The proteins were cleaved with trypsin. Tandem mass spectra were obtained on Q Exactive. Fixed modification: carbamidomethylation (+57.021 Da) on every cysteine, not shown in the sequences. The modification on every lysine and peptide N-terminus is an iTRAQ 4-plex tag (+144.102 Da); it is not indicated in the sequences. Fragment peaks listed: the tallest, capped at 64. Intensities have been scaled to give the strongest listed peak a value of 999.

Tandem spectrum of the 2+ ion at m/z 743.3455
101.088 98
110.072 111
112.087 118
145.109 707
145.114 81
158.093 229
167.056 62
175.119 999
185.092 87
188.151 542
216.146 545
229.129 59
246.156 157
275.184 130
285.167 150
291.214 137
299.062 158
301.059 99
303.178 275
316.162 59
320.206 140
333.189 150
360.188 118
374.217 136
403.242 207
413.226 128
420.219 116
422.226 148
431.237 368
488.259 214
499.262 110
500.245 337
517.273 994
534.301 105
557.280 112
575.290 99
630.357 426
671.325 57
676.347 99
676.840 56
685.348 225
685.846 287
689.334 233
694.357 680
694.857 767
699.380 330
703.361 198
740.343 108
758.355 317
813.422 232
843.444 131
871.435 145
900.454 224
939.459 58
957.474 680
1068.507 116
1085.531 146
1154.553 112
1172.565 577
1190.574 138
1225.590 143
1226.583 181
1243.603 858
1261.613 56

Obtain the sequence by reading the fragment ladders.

The uncharged mass of the precursor at m/z 743.3455 (2+) is 1484.676 Da.

y series from the C-terminal end, starting value H2O + H+ (19.018):
y1 175.119: +156.101 = R
y2 246.156: +71.037 = A
y3 333.189: +87.033 = S
y4 420.219: +87.030 = S
y5 517.273: +97.054 = P
y6 630.357: +113.084 = L/I
What is left from the last y ion to MH+: 855.33 = a stretch of undetermined residues

Beginning at a proton (1.007), read the b ions from the N-terminus:
b1 216.146: +215.139 = A with the terminal +144.10
b2 303.178: +87.032 = S
b3 431.237: +128.059 = Q
b4 488.259: +57.022 = G
b5 575.290: +87.031 = S
b6 689.334: +114.044 = N

b 689.334 plus y 630.357 differs from the neutral mass plus two protons by 167.00 = S(+79.97)

This spectrum was matched to ASQGSNS[+79.9663]LPSSAR, which has a computed mass of 1484.674 Da. The masses do not tell L from I, so that choice is not read from the ladders.

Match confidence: almost certain
Peak labels:
| m/z | ion |
|---|---|
| 112.087 | R-NH3 immonium |
| 145.109 | tag ion |
| 158.093 | y1-NH3 |
| 175.119 | y1 |
| 185.092 | int(PS) |
| 188.151 | a1 |
| 216.146 | b1 |
| 229.129 | y2-NH3 |
| 246.156 | y2 |
| 275.184 | a2 |
| 285.167 | b2-H2O |
| 303.178 | b2 |
| 316.162 | y3-NH3 |
| 333.189 | y3 |
| 403.242 | a3 |
| 413.226 | b3-H2O |
| 420.219 | y4 |
| 431.237 | b3 |
| 488.259 | b4 |
| 499.262 | y5-H2O |
| 500.245 | y5-NH3 |
| 517.273 | y5 |
| 557.280 | b5-H2O |
| 575.290 | b5 |
| 630.357 | y6 |
| 671.325 | b6-H2O |
| 689.334 | b6 |
| 694.357 | precursor-H3PO4++ |
| 694.857 | precursor-H3PO4++ M+1 |
| 699.380 | y7-H3PO4 |
| 758.355 | b7-H3PO4 |
| 813.422 | y8-H3PO4 |
| 871.435 | b8-H3PO4 |
| 900.454 | y9-H3PO4 |
| 957.474 | y10-H3PO4 |
| 1085.531 | y11-H3PO4 |
| 1172.565 | y12-H3PO4 |